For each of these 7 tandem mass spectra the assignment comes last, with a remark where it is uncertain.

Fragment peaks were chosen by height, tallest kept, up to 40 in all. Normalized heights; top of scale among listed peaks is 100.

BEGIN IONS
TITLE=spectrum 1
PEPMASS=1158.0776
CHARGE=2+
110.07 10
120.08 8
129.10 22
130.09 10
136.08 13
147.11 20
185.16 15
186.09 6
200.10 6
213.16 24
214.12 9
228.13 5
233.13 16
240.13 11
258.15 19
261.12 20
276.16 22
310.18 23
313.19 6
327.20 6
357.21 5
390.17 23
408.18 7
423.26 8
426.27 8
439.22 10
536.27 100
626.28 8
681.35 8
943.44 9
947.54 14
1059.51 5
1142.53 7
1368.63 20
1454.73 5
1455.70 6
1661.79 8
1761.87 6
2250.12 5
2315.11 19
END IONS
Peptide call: LVVDLNGVHPDDAFSTVPYEK (probable)
Intensity explained: 69% | Backbone bonds with an ion: 7 of 20
Peak identities: 110.07 imm(H), 120.08 imm(F), 129.10 y1-H2O+, 130.09 y1-NH3+, 136.08 imm(Y), 147.11 y1+, 185.16 a2+, 213.16 b2+, 228.13 int LN, 233.13 int PY-CO, 258.15 y2-H2O+, 261.12 int PY, 276.16 y2+, 390.17 int PYE, 439.22 y3+, 536.27 y4+, 947.54 b9+, 1368.63 y12+, 1661.79 y15+, 1761.87 b17-H2O+

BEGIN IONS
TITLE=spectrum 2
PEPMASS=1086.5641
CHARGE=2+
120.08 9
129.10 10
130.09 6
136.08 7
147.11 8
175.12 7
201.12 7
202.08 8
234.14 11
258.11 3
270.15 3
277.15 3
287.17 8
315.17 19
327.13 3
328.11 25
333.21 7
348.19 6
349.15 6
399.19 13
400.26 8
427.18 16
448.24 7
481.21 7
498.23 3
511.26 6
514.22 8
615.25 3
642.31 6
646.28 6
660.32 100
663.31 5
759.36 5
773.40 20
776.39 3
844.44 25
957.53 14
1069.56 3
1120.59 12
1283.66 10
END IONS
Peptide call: ISGGLSNFLYYIALPDDVSK (confident)
Intensity explained: 86% | Backbone bonds with an ion: 13 of 19
Peak identities: 120.08 imm(F), 129.10 y1-H2O+, 130.09 y1-NH3+, 136.08 imm(Y), 147.11 y1+, 201.12 b2+, 202.08 int SN, 234.14 y2+, 277.15 int LY, 287.17 a4+, 315.17 b4+, 327.13 int YY, 328.11 int PDD, 333.21 y3+, 348.19 int YIA, 349.15 int SNF, 427.18 int PDDV, 448.24 y4+, 511.26 int YYIA, 514.22 int PDDVS, 642.31 y6-H2O+, 660.32 y6+, 759.36 b8-NH3+, 773.40 y7+, 776.39 b8+, 844.44 y8+, 957.53 y9+, 1120.59 y10+, 1283.66 y11+

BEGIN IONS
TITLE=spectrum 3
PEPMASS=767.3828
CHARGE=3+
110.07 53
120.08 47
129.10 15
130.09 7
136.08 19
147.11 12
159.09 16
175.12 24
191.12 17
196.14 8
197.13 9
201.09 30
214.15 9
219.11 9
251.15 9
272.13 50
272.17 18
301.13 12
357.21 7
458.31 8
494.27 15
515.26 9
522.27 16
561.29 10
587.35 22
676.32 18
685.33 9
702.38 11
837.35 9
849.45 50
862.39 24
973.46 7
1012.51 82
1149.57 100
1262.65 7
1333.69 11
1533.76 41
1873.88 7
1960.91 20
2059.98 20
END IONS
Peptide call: LQHVVPDVIYGELC[Carbamidomethyl]AGDSTAR (possible); else SVDNVRLRFPEDSISYQM[Oxidation]K (unlikely)
Peak identities, taking the likeliest candidate: 110.07 imm(H), 136.08 imm(Y), 175.12 y1+, 214.15 a2+, 837.35 y8+, 862.39 y16++, 1333.69 b12-NH3+

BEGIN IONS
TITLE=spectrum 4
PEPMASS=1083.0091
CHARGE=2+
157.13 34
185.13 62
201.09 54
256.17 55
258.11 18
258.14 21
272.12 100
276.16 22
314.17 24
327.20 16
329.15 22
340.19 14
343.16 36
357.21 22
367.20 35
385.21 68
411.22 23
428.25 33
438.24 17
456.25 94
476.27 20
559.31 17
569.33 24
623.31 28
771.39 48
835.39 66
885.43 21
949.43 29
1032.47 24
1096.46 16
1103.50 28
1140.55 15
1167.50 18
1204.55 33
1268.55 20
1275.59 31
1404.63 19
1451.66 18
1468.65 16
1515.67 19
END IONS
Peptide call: ALAEAIQEATAM[Oxidation]NPDM[Oxidation]TVEK (confident)
Intensity explained: 88% | Backbone bonds with an ion: 13 of 19
Peak identities: 157.13 a2+, 185.13 b2+, 201.09 int AE, 256.17 b3+, 258.11 int QE, 258.14 y2-H2O+, 272.12 int AEA, 276.16 y2+, 314.17 int LAE, 329.15 int QEA, 357.21 y3-H2O+, 367.20 b4-H2O+, 385.21 b4+, 428.25 a5+, 438.24 b5-H2O+, 456.25 b5+, 476.27 y4+, 559.31 y5-CH4SO+, 569.33 b6+, 623.31 y5+, 771.39 y7-CH4SO+, 835.39 y7+, 885.43 y8-CH4SO+, 949.43 y8+, 1032.47 y9-CH4SO+, 1096.46 y9+, 1103.50 y10-CH4SO+, 1167.50 y10+, 1204.55 y11-CH4SO+, 1268.55 y11+, 1275.59 y12-CH4SO+, 1404.63 y13-CH4SO+

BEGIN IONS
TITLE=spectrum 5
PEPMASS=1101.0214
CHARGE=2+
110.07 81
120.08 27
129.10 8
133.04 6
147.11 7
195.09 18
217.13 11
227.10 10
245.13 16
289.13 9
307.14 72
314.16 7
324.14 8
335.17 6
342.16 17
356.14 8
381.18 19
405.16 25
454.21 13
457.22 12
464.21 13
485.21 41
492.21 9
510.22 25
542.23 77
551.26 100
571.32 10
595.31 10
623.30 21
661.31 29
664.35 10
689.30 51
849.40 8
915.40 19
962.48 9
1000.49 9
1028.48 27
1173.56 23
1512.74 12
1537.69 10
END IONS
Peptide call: [Acetyl]-SAFHGFPELPGPEEIPFC[Carbamidomethyl]K (confident)
Intensity explained: 91% | Backbone bonds with an ion: 10 of 18
Peak identities: 110.07 imm(H), 120.08 imm(F), 129.10 y1-H2O+, 133.04 imm(C(cam)), 147.11 y1+, 195.09 int HG, 217.13 int FP-CO, 227.10 int PE, 245.13 int FP, 289.13 y2-H2O+, 307.14 y2+, 342.16 int FHG, 356.14 int PEE, 381.18 int PGPE, 405.16 int PFC[Carbamidomethyl], 454.21 y3+, 457.22 a4+, 485.21 b4+, 510.22 int PGPEE, 542.23 b5+, 551.26 y4+, 623.30 int PGPEEI, 661.31 a6+, 664.35 y5+, 689.30 b6+, 915.40 b8+, 1000.49 a9+, 1028.48 b9+, 1173.56 y10+, 1512.74 y13+, 1537.69 b14+

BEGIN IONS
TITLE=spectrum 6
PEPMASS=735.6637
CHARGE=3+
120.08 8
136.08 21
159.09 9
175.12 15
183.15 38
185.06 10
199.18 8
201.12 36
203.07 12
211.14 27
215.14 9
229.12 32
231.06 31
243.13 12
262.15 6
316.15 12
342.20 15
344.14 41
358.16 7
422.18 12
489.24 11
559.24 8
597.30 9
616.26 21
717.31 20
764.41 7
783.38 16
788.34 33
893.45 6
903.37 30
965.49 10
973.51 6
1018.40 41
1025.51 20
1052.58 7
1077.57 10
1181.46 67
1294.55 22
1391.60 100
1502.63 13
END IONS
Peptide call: DDIIDLEPLYDDATGHC[Carbamidomethyl]SR (confident)
Intensity explained: 85% | Backbone bonds with an ion: 14 of 18
Peak identities: 136.08 imm(Y), 175.12 y1+, 183.15 int PL-CO, 201.12 int DI-CO, 203.07 a2+, 211.14 int PL, 215.14 int LE-CO, 229.12 int DI, 231.06 b2+, 243.13 int LE, 262.15 y2+, 316.15 a3+, 342.20 int DII, 344.14 b3+, 358.16 int DLE, 422.18 y3+, 489.24 int PLYD, 559.24 y4+, 616.26 y5+, 717.31 y6+, 788.34 y7+, 903.37 y8+, 1018.40 y9+, 1181.46 y10+, 1294.55 y11+, 1391.60 y12+, 1502.63 y13-H2O+

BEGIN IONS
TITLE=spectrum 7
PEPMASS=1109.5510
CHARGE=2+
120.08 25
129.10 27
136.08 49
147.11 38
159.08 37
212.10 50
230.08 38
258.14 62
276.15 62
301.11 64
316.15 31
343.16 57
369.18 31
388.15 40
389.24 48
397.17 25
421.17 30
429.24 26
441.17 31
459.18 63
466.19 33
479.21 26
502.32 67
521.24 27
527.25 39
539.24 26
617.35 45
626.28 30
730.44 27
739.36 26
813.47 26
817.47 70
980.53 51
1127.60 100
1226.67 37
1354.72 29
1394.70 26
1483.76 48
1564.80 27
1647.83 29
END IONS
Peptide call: ASANDLYEQVFYSLDLIEK (confident)
Intensity explained: 79% | Backbone bonds with an ion: 14 of 18
Peak identities: 120.08 imm(F), 129.10 y1-H2O+, 136.08 imm(Y), 147.11 y1+, 159.08 b2+, 212.10 b3-H2O+, 230.08 int ND, 258.14 y2-H2O+, 276.15 y2+, 301.11 int AND, 316.15 int SLD, 343.16 int NDL, 388.15 int SAND, 389.24 y3+, 421.17 int YEQ, 429.24 int SLDL, 441.17 b5-H2O+, 459.18 b5+, 479.21 int YSLD, 502.32 y4+, 617.35 y5+, 730.44 y6+, 817.47 y7+, 980.53 y8+, 1127.60 y9+, 1226.67 y10+, 1354.72 y11+, 1483.76 y12+

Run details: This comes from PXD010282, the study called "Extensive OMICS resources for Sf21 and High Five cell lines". The study's record names Spodoptera frugiperda and Trichoplusia ni. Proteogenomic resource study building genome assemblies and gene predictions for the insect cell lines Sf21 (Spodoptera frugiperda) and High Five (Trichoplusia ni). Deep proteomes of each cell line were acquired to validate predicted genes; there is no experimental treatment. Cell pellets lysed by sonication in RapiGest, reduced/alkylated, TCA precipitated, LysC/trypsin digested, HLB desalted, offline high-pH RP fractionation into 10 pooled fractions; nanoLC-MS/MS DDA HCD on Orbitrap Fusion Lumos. Cleavage enzyme: trypsin. Multiply charged fragments may be listed at their singly charged m/z, since the data were charge-deconvoluted.